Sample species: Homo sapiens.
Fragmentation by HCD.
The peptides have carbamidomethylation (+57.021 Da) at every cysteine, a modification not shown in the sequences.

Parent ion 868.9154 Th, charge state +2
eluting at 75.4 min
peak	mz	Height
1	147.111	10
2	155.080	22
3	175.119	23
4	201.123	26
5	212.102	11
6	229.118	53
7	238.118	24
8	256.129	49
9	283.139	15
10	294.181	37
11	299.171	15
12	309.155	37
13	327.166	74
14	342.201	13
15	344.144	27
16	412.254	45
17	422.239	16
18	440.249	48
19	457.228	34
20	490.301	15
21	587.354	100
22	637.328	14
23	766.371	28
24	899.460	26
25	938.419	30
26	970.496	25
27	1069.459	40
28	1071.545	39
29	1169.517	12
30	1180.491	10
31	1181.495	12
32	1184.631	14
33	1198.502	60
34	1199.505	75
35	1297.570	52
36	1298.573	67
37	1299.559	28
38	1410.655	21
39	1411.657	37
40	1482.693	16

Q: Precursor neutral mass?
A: Applying (m/z − 1.00728) × 2 yields 1735.816 Da.

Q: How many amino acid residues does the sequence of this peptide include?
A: It has 16 residues.

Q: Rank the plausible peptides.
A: PGTALVEMGDEYAVER
Confidence: 99%

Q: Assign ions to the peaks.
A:
155.080	b(2)
175.119	y(1)
201.123	VE-CO internal
229.118	VE internal
238.118	b(3)-H2O
256.129	b(3)
299.171	a(4)
309.155	b(4)-H2O
327.166	b(4)
342.201	LVE internal
412.254	a(5)
422.239	b(5)-H2O
440.249	b(5)
637.328	y(5)
766.371	y(6)
938.419	y(8)
1069.459	y(9)
1180.491	y(10)-H2O
1181.495	y(10)-H2O iso1
1198.502	y(10)
1199.505	y(10) iso1
1297.570	y(11)
1298.573	y(11) iso1
1410.655	y(12)

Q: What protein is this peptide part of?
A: Heterogeneous nuclear ribonucleoprotein L-like (HNRNPLL, Q8WVV9), residues 372 to 387.